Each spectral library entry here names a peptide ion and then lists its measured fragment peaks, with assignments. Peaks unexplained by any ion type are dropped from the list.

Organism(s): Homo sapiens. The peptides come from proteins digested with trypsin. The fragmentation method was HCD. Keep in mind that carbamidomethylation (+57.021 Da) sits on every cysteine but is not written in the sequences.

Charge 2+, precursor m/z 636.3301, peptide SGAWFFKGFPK
117.066 / 423 [a2]
120.081 / 1328 [imm F]
129.102 / 3249 [y1-H2O]
130.086 / 635 [y1-NH3]
145.060 / 3069 [b2]
147.112 / 826 [y1]
159.091 / 9999 [imm W]
216.097 / 1311 [b3]
226.153 / 1110 [y2-H2O]
244.165 / 5883 [y2]
258.121 / 837 [internal-AW]
402.175 / 2430 [b4]
448.254 / 1258 [y4]
528.785 / 3735 [y8^2]
549.241 / 951 [b5]
564.303 / 2539 [y9^2]
576.349 / 1054 [y5]
627.331 / 2668 [precursor-H2O^2]
723.419 / 4787 [y6]
870.482 / 9076 [y7]
881.430 / 1191 [b8]
1028.495 / 1322 [b9]
1056.563 / 1545 [y8]
Probability: 0.99

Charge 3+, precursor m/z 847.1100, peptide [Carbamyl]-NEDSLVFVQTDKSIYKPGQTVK
201.123 / 582 [internal-SL]
219.149 / 1969 [internal-VF-CO]
228.135 / 586 [internal-VQ]
247.145 / 1964 [internal-VF]
270.073 / 1595 [b2-NH3]
283.140 / 1556 [internal-PGQ]
287.099 / 1409 [b2]
316.151 / 601 [internal-DSL]
347.230 / 984 [y3]
375.205 / 1001 [internal-FVQ]
385.100 / 2103 [b3-NH3]
402.126 / 1444 [b3]
471.149 / 4980 [b4-H2O]
472.138 / 1924 [b4-NH3]
483.259 / 550 [internal-PGQTV]
489.159 / 2929 [b4]
584.232 / 2467 [b5-H2O]
602.246 / 1111 [b5]
611.354 / 1333 [y6-H2O]
629.363 / 9999 [y6]
701.315 / 1149 [b6]
732.909 / 1008 [y13^2]
733.408 / 1105 [y13^2 13C]
757.460 / 2494 [y7]
787.931 / 1852 [y14-H2O^2]
796.942 / 1216 [y14^2]
797.441 / 1323 [y14^2 13C]
911.501 / 1232 [y16-NH3^2]
920.006 / 3789 [y16^2]
920.509 / 6733 [y8]
969.546 / 2464 [y17^2]
1026.080 / 977 [y18^2]
1033.608 / 1128 [y9]
1120.633 / 3108 [y10]
1248.726 / 1424 [y11]
1363.767 / 953 [y12]
1464.819 / 1872 [y13]
Probability: 0.99

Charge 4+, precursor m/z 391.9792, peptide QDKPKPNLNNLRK
101.071 / 504 [a1]
112.087 / 583 [imm R-NH3]
129.102 / 9999 [y1-H2O]
130.087 / 1058 [y1-NH3]
147.113 / 869 [y1]
200.140 / 657 [y3-NH3^2]
208.653 / 670 [y3^2]
212.103 / 1474 [internal-PN]
226.082 / 924 [b2-H2O]
226.119 / 861 [b4-H2O^2]
226.155 / 2795 [internal-KP]
290.166 / 1310 [b5-H2O^2]
303.214 / 1936 [y2]
323.526 / 1309 [y8^3]
354.177 / 693 [b3-H2O]
379.238 / 670 [y6^2]
387.476 / 1887 [precursor-H2O^4]
387.722 / 4203 [precursor-NH3^4]
387.973 / 1984 [precursor-NH3^4 13C]
395.714 / 1136 [b7-H2O^2]
398.575 / 537 [y10^3]
416.298 / 1662 [y3]
436.259 / 875 [y7^2]
452.213 / 692 [b4-NH3]
452.255 / 846 [b8-H2O^2]
476.271 / 903 [y8-NH3^2]
484.786 / 3801 [y8^2]
509.279 / 760 [b9-H2O^2]
513.314 / 1400 [y4-NH3]
530.341 / 1877 [y4]
548.833 / 575 [y9^2]
580.308 / 633 [b5-NH3]
597.360 / 740 [y10^2]
627.358 / 858 [y5-NH3]
644.384 / 1973 [y5]
757.468 / 790 [y6]
871.510 / 766 [y7]
968.565 / 803 [y8]
Probability: 0.99

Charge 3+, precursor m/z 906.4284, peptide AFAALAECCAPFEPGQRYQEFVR
101.071 / 2563 [imm Q]
102.055 / 1921 [imm E]
120.081 / 9999 [imm F]
133.043 / 1196 [imm C(cam)]
136.076 / 4931 [imm Y]
155.081 / 1094 [internal-PG]
157.134 / 2003 [internal-AL-CO]
169.097 / 1462 [internal-AP]
175.119 / 5161 [y1]
185.129 / 1936 [internal-AL]
191.118 / 4165 [a2]
201.086 / 1795 [internal-AE]
217.134 / 1078 [internal-PF-CO]
219.113 / 6450 [b2]
245.128 / 2019 [internal-PF]
256.165 / 2092 [internal-AAL]
290.150 / 7900 [b3]
327.202 / 1543 [internal-AALA]
361.187 / 2497 [b4]
640.330 / 6176 [y10^2]
826.911 / 2776 [y13^2]
862.432 / 1214 [y14^2]
942.448 / 1528 [y15^2]
1022.464 / 2347 [y16^2]
1078.477 / 1096 [y17-NH3^2]
1086.979 / 2060 [y17^2]
1122.500 / 3169 [y18^2]
1179.038 / 1514 [y19^2]
1262.626 / 1863 [y10-NH3]
Probability: 0.99